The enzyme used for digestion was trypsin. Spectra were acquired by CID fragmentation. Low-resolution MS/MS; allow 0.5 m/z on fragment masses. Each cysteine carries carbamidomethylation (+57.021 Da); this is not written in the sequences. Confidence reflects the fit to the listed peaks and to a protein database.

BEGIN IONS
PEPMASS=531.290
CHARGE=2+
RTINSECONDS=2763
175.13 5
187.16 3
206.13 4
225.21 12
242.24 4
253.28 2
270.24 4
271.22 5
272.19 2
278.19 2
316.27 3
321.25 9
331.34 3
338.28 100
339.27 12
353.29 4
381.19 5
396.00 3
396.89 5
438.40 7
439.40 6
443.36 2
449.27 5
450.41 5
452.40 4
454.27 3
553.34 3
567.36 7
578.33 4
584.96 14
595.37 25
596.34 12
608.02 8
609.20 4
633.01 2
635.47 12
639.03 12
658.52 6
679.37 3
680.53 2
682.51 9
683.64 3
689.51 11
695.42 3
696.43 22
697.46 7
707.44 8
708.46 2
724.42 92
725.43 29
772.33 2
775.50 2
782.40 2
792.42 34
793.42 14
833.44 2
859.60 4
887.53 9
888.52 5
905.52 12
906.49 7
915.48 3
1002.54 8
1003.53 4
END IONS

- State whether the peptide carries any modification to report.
  No, none to report.

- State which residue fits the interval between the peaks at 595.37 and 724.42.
  Spacing 129.05 -> glutamate (E), residue mass 129.04.

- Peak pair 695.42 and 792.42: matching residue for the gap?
  Gap of 97.00 observed, consistent with residue mass 97.05 for proline (P).

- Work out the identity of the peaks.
  175.13 -> y1+ | 242.24 -> a2+ | 253.28 -> b2-NH3+ | 270.24 -> b2+ | 321.25 -> y2-NH3+ | 338.28 -> y2+ | 438.40 -> a4+ | 567.36 -> a5+ | 595.37 -> b5+ | 596.34 -> y4+ | 695.42 -> y5+ | 696.43 -> a6+ | 707.44 -> b6-NH3+ | 708.46 -> b6-NH3+ 13C | 724.42 -> b6+ | 725.43 -> b6+ 13C | 775.50 -> y6-NH3+ | 792.42 -> y6+ | 793.42 -> y6+ 13C | 887.53 -> b7+ | 905.52 -> y7+ | 906.49 -> y7+ 13C

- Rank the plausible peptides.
  RIPVEEYR - 99%

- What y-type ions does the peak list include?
  y1, y2, y4, y5, y6 and y7.

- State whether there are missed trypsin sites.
  1, after R1.